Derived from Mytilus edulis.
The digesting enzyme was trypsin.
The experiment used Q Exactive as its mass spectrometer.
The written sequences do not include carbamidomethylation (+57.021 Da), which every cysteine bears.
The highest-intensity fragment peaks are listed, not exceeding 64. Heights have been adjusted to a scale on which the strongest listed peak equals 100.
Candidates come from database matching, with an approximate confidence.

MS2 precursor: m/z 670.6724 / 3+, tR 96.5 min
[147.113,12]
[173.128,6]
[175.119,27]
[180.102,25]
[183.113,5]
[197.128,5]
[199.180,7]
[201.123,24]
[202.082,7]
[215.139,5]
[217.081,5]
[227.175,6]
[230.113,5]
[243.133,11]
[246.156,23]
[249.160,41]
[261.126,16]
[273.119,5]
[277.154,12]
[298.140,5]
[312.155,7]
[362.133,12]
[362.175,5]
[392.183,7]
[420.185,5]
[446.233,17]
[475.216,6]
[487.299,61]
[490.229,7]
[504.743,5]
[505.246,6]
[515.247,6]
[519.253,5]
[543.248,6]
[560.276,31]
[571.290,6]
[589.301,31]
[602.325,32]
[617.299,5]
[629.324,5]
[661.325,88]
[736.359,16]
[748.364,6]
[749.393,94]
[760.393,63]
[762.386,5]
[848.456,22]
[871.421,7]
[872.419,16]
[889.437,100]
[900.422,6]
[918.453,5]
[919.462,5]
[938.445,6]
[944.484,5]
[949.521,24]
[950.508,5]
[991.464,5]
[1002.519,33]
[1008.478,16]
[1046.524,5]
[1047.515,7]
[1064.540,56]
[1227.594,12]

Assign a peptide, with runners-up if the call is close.
- LM(ox)TQVFSNALEVTNAEAR [99%]

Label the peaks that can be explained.
* 175.119 = y(1)
* 246.156 = y(2)
* 446.233 = y(4)
* 560.276 = y(5)
* 661.325 = y(6)
* 760.393 = y(7)
* 889.437 = y(8)
* 1002.519 = y(9)
* 261.126 = b(2)
* 362.175 = b(3)
* 490.229 = b(4)
* 589.301 = b(5)
* 1008.478 = b(9)
* 543.248 = y(5)-17
* 871.421 = y(8)-18
* 197.128 = b(2)-64
* 571.290 = b(5)-18
* 944.484 = b(9)-64
* 173.128 = int(VT-28)
* 183.113 = int(VT-18)
* 201.123 = int(VT)
* 202.082 = int(SN)
* 215.139 = int(LE-28)
* 230.113 = int(TQ)
* 243.133 = int(LE)
* 273.119 = int(SNA)
* 420.185 = int(FSNA)